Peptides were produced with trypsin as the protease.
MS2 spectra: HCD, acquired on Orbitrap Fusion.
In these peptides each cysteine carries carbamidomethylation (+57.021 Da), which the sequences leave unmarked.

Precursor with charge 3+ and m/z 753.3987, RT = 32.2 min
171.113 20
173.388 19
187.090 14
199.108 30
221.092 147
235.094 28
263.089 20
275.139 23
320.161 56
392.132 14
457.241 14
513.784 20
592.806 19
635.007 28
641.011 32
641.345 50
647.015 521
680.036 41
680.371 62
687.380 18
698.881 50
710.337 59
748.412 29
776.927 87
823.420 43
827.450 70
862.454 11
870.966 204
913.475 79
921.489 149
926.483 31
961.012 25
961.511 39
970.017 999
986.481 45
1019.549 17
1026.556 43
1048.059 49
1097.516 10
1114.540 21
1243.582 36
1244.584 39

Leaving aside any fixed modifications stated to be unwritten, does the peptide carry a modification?
No reportable modification.

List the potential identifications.
YGVPTSTGVLVRDPEAAVEAAR - firm, 99%

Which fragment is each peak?
int(AV) 171.113, int(PT) 199.108, b_2 221.092, b_3 320.161, y_9²⁺ 457.241, y_11²⁺ 592.806, y_19³⁺ 647.015, y_20³⁺ 680.036, y_20³⁺ iso1 680.371, y_7 687.380, y_13²⁺ 698.881, y_14²⁺ 748.412, y_15²⁺ 776.927, y_16²⁺ 827.450, y_17-NH3²⁺ 862.454, y_17²⁺ 870.966, y_9 913.475, y_18²⁺ 921.489, y_19-H2O²⁺ 961.012, y_19-NH3²⁺ 961.511, y_19²⁺ 970.017, y_20²⁺ 1019.549, y_21²⁺ 1048.059
Probably mixed in: MMEQYLGEETFK, charge 2, m/z 753.34; its peaks: b_2 263.089, b_3 392.132, y_6 710.337, y_7 823.420, y_8 986.481, y_9 1114.540, y_10 1243.582